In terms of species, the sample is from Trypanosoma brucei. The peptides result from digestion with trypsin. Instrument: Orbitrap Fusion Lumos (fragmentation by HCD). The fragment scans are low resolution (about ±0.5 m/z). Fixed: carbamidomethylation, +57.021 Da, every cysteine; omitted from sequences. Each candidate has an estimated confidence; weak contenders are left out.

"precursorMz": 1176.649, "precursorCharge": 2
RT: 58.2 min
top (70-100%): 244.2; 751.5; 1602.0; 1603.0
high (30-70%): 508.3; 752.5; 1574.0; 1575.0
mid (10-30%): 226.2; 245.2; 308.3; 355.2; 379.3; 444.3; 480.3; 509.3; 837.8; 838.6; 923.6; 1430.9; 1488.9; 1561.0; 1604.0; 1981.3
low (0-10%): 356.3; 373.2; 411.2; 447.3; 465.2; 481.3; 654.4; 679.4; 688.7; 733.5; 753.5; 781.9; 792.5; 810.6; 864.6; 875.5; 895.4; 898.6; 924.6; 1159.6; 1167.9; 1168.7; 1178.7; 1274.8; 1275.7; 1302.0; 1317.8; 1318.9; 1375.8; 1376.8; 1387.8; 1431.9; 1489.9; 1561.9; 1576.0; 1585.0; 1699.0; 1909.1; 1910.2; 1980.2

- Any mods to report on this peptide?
  None.

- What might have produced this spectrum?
  LTSYVDLPNRDTLLPPIAEPK, probability 99%

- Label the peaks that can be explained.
  244.2 y2; 373.2 y3; 444.3 y4; 654.4 y6; 751.5 y7; 864.6 y8; 1561.0 y14; 837.8 y15²⁺; 465.2 b4; 679.4 b6; 792.5 b7; 1159.6 b10; 1274.8 b11; 1375.8 b12; 1488.9 b13; 1602.0 b14; 1699.0 b15; 898.6 b16²⁺; 1909.1 b17; 1980.2 b18; 226.2 y2-H2O; 355.2 y3-H2O; 733.5 y7-H2O; 447.3 b4-H2O; 1585.0 b14-NH3; 1167.9 precursor-H2O²⁺; 752.5 y7 13C; 1275.7 b11 13C; 1376.8 b12 13C; 1489.9 b13 13C; 1561.9 y14 13C; 1603.0 b14 13C; 1910.2 b17 13C

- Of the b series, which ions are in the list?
  b4, b6, b7, b10, b11, b12, b13, b14, b15, b16, b17 and b18.

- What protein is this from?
  EF-hand domain-containing protein (Tb03.28C22.770, Q57WB1), residues 45 to 65.